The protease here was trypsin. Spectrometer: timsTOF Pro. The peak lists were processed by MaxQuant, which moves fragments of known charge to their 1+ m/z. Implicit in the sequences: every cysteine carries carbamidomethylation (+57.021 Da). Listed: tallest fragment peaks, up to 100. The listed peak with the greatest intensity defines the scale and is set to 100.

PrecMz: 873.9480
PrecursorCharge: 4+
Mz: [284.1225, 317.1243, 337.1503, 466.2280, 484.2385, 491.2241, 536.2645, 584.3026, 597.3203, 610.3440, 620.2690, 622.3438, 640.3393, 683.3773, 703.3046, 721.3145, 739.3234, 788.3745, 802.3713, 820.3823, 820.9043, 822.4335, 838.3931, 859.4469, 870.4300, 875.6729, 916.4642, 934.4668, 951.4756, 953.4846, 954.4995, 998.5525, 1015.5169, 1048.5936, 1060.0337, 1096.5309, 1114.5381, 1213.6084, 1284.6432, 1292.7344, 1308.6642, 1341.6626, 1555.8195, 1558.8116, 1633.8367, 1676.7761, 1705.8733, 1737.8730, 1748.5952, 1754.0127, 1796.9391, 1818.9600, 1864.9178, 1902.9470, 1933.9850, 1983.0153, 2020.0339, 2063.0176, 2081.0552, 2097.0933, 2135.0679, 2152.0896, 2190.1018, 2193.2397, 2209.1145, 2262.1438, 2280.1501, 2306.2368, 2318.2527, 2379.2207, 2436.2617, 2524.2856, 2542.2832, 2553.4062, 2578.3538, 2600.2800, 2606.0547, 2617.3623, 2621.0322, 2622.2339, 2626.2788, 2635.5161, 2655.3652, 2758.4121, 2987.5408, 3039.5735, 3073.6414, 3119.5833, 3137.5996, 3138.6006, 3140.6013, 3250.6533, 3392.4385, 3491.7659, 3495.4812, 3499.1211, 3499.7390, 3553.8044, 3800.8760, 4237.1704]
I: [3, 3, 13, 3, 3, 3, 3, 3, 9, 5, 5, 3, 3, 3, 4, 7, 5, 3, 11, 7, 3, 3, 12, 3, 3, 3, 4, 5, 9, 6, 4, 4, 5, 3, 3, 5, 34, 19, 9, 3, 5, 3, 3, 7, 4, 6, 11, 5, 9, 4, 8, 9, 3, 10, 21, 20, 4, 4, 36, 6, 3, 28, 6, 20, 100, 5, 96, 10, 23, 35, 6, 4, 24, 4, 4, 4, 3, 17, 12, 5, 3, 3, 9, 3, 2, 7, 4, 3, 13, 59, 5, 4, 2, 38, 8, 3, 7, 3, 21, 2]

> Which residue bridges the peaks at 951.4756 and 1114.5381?
Observed difference: 163.0625. Matching residue: tyrosine (Y). Residue mass: 163.0633.

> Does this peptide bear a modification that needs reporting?
Negative.

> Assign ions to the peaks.
y5 (640.3393), y8 (1015.5169), y11 (1308.6642), y13 (1558.8116), y14 (1705.8733), y15 (1818.9600), y16 (1933.9850), y17 (2081.0552), y18 (2152.0896), y19 (2209.1145), y20 (2280.1501), y22 (2542.2832), y23 (2655.3652), y28 (3138.6006), y29 2+ (1633.8367), b7 (739.3234), b8 (838.3931), b9 (951.4756), b10 (1114.5381), b11 (1213.6084), b12 (1284.6432), b13 (1341.6626), y18-NH3 (2135.0679), y20-H2O (2262.1438), y22-H2O (2524.2856), b3-H2O (337.1503), b5-H2O (491.2241), b6-H2O (620.2690), b7-H2O (721.3145), b8-H2O (820.3823), b10-H2O (1096.5309), int(PGE) (284.1225), int(PGETV) (484.2385), int(PGETVI) (597.3203)

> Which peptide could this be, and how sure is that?
EPQPGETVIYVAGAFDLFHIGHVDFLQEVHK
Certainty: very strong

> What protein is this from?
Ethanolamine-phosphate cytidylyltransferase (Pcyt2, Q922E4), residues 226 to 256 (shared; other genes: 1).

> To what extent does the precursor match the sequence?
We calculate m/z 873.9451, so the error is +3.3 ppm.

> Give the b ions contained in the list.
b7, b8, b9, b10, b11, b12 and b13.